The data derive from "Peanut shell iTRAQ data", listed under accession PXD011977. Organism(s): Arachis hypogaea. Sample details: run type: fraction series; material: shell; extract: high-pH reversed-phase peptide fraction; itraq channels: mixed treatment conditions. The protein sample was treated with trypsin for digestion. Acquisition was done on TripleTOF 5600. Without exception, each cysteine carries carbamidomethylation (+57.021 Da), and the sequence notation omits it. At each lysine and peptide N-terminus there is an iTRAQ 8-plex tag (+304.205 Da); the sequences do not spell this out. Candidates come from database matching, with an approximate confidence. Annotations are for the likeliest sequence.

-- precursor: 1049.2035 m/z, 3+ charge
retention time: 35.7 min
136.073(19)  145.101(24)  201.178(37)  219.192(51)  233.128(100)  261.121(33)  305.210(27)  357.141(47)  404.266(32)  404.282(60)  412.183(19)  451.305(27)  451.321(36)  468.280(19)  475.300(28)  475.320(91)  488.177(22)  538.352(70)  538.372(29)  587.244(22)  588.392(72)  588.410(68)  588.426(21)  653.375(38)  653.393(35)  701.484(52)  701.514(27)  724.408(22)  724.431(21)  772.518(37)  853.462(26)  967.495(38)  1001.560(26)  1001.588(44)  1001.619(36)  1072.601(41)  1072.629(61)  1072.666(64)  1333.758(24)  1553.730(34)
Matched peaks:
m/z 451.321: y(1)
m/z 538.352: y(2)
m/z 653.375: y(3)
m/z 724.408: y(4)
m/z 853.462: y(5)
m/z 967.495: y(6)
m/z 1553.730: y(12)
m/z 404.282: b(1)
m/z 475.320: b(2)
m/z 588.410: b(3)
m/z 701.484: b(4)
m/z 772.518: b(5)
m/z 1001.588: b(7)
m/z 1072.629: b(8)
m/z 233.128: internal PY-CO
m/z 261.121: internal PY
m/z 357.141: internal PSGD
m/z 488.177: internal PSGDM
m/z 587.244: internal PSGDMV
m/z 136.073: immonium Y
m/z 305.210: cleaved tag
Best hit: VAILANDAPYPYPSGDMVNEAN(deam)SK
Probability: 99%
Alternatives: -
Formula: C125[13C]14H217N33[15N]2O45S; Precursor error: -0.4 ppm; Order not fixed by the main ion series: N6-D7, P9-Y12, P13-V18